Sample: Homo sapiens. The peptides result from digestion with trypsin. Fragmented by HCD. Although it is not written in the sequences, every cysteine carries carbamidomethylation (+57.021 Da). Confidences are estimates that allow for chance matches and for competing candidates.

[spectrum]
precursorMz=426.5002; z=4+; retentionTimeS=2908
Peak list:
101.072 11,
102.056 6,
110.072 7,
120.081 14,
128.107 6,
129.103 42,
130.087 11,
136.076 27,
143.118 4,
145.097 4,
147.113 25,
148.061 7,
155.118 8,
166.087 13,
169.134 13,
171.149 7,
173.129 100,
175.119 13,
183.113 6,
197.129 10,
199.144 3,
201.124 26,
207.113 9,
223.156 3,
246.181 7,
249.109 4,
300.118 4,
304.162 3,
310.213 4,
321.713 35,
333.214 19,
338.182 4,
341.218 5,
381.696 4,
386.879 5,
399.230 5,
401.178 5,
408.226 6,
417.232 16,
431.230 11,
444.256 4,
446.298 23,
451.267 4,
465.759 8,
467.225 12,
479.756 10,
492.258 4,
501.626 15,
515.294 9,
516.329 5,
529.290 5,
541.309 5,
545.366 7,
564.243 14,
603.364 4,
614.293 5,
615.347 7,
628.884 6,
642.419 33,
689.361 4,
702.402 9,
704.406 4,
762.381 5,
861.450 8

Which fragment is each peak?
mz,ion
147.113,y1
246.181,y2
333.214,y3
446.298,y4
545.366,y5
642.419,y6
321.713,y6^2
628.884,y12^2
702.402,y13^2
501.626,y14^3
201.124,b2
386.879,b11^3
129.103,y1-18
130.087,y1-17
183.113,b2-18
173.129,a2
169.134,int. VP-28
171.149,int. VV-28
197.129,int. VP
199.144,int. VV
310.213,int. PVI

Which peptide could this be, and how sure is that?
TVVM[+15.9949]DKSKGVPVISVK (prob. 99%)

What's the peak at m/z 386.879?
The peak at m/z 386.879 is the ion b11^3, which here means the first 11 residues (TVVMDKSKGVP), charge 3+.

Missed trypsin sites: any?
2; cleavage was missed after K6 and K8.